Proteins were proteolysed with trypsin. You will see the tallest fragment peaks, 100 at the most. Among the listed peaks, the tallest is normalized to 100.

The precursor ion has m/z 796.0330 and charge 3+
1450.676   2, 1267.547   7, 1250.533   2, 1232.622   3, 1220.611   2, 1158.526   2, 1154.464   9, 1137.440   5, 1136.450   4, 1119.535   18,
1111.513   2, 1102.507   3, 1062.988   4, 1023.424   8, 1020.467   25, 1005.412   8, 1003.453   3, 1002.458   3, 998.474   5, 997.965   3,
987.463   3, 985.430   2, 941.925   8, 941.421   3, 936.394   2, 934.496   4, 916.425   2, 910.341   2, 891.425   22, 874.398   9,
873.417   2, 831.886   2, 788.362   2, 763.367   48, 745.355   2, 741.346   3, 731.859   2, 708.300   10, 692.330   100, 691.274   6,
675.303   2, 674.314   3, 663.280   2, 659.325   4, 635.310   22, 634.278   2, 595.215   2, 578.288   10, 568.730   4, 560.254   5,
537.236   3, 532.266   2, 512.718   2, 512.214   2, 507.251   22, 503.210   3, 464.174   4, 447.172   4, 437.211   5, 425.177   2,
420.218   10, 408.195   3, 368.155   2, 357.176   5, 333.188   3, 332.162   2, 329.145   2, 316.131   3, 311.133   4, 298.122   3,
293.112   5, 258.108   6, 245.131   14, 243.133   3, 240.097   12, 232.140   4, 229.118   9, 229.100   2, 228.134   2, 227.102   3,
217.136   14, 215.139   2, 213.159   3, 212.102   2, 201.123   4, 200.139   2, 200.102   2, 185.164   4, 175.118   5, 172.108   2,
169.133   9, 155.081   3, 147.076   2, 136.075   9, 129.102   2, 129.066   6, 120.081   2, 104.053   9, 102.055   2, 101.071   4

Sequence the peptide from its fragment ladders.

A precursor at m/z 796.0330 with charge 3+ means a neutral mass of 2385.077 Da.

From a start of water plus a proton (19.018), the y ions read from the C-terminal end:
y1 175.118: +156.100 = R
y2 232.140: +57.022 = G
y3 333.188: +101.048 = T
y4 420.218: +87.030 = S
y5 507.251: +87.033 = S
y6 578.288: +71.037 = A
y7 635.310: +57.022 = G
y8 692.330: +57.020 = G
y9 763.367: +71.037 = A
y10 891.425: +128.058 = Q
y11 1020.467: +129.042 = E
y12 1119.535: +99.068 = V
y13 1232.622: +113.087 = L/I
Whole peptide (MH+) minus the last y ion: 1153.46 = residues not identified by this step

Series: b; read from: N-terminus; start: a proton (1.007):
b2 245.131: +244.124 = maybe F + P, or L/I + M; order not shown
b3 408.195: +163.064 = Y
b4 537.236: +129.041 = E
b6 708.300: +171.064 = maybe G + N; order not shown
b8 936.394: +228.094 = maybe D + L/I, or E + V, or M + P, or N + N; order not shown
b9 1023.424: +87.030 = S
b10 1154.464: +131.040 = M
b11 1267.547: +113.083 = L/I

Reading, N- to C-terminus: [gap 244.124]YE[gap 171.064][gap 228.094]SMLVEQAGGASSTGR (unresolved stretches are given as masses). L = Leu or Ile.

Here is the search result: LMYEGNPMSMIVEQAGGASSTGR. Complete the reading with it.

LM weighs 244.125, for the gap of 244.124.
GN weighs 171.064, for the gap of 171.064.
PM weighs 228.093, for the gap of 228.094.
Its calculated mass is 2385.076 Da, and the precursor gives 2385.077.

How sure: firm, 99%
Marked peaks: 101.071: immonium Q | 102.055: immonium E | 104.053: immonium M | 129.066: int. AG | 136.075: immonium Y | 172.108: int. QA-CO | 175.118: y1 | 185.164: int. IV-CO | 200.102: int. QA | 201.123: int. VE-CO | 212.102: int. NP | 213.159: int. IV | 217.136: a2 | 229.100: int. PM | 229.118: int. VE | 232.140: y2 | 240.097: int. EQ-H2O | 245.131: b2 | 258.108: int. EQ | 293.112: int. YE | 298.122: int. PMS-H2O | 311.133: int. EQA-H2O | 316.131: int. PMS | 329.145: int. EQA | 332.162: int. SMI | 333.188: y3 | 357.176: int. VEQ | 408.195: b3 | 420.218: y4 | 437.211: y10-H2O++ | 447.172: int. PMSM | 464.174: int. YEGN | 507.251: y5 | 537.236: b4 | 560.254: int. PMSMI | 578.288: y6 | 635.310: y7 | 659.325: int. PMSMIV | 674.314: y8-H2O | 675.303: y8-NH3 | 691.274: b6-NH3 | 692.330: y8 | 708.300: b6 | 745.355: y9-H2O | 763.367: y9 | 873.417: y10-H2O | 874.398: y10-NH3 | 891.425: y10 | 916.425: y19-H2O++ | 936.394: b8 | 1002.458: y11-H2O | 1005.412: b9-H2O | 1020.467: y11 | 1023.424: b9 | 1102.507: y12-NH3 | 1119.535: y12 | 1136.450: b10-H2O | 1137.440: b10-NH3 | 1154.464: b10 | 1232.622: y13 | 1250.533: b11-NH3 | 1267.547: b11